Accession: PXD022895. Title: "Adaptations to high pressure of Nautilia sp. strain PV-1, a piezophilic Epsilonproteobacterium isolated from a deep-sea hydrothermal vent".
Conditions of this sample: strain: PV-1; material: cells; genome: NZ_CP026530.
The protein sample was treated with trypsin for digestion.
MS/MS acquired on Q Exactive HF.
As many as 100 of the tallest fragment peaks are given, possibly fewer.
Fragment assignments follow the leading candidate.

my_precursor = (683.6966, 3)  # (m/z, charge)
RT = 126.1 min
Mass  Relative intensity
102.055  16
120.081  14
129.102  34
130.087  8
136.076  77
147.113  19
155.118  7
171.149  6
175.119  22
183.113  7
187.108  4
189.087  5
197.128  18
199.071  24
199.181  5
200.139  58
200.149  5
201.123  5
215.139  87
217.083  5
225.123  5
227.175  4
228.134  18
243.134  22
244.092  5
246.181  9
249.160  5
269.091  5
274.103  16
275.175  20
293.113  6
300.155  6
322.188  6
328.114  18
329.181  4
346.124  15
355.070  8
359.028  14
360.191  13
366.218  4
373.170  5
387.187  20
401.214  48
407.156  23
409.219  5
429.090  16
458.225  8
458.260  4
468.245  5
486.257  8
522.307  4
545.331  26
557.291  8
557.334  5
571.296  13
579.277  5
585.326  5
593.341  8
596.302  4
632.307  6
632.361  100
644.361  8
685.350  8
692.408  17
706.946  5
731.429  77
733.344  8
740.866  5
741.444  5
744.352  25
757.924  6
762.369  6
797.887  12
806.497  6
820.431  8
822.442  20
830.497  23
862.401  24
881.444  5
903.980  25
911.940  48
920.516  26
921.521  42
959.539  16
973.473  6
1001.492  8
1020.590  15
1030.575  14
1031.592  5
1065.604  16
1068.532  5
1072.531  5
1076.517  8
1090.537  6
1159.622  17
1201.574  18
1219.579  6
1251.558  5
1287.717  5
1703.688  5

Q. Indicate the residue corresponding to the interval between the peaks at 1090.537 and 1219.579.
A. Between the peaks lies a gap of 129.042, matching glutamate (E), for which the residue mass is 129.043.

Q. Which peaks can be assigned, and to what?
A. a(1) = 102.06 | y(1)-H2O = 129.10 | y(1)-NH3 = 130.09 | Imm-Y = 136.08 | y(1) = 147.11 | int(VS) = 187.11 | int(NL-CO) = 200.14 | a(2) = 215.14 | b(2)-H2O = 225.12 | int(NL) = 228.13 | b(2) = 243.13 | int(EN) = 244.09 | y(2) = 246.18 | int(SGE) = 274.10 | int(YE) = 293.11 | int(AEV) = 300.16 | int(KEA) = 329.18 | y(7)++ = 366.22 | int(VSGE) = 373.17 | int(SGEI) = 387.19 | int(YEN) = 407.16 | int(KEAE) = 458.23 | y(5) = 545.33 | y(6) = 632.36 | y(12)++ = 644.36 | y(7) = 731.43 | b(6)-H2O = 744.35 | y(14)++ = 757.92 | b(6) = 762.37 | y(15)++ = 822.44 | y(8) = 830.50 | y(16)++ = 903.98 | y(9) = 959.54 | b(8)-H2O = 1001.49 | y(10) = 1030.58 | b(9)-H2O = 1072.53 | b(9) = 1090.54 | y(11) = 1159.62 | b(10)-H2O = 1201.57 | b(10) = 1219.58 | y(12) = 1287.72

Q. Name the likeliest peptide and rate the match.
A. ELYENLKEAEVVSGEIVK 99%

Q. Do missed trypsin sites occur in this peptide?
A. 1, namely after K7.

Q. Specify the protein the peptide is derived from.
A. Isoleucine--tRNA ligase (ileS, B9L8Z9, Nautilia profundicola), residues 267 to 284.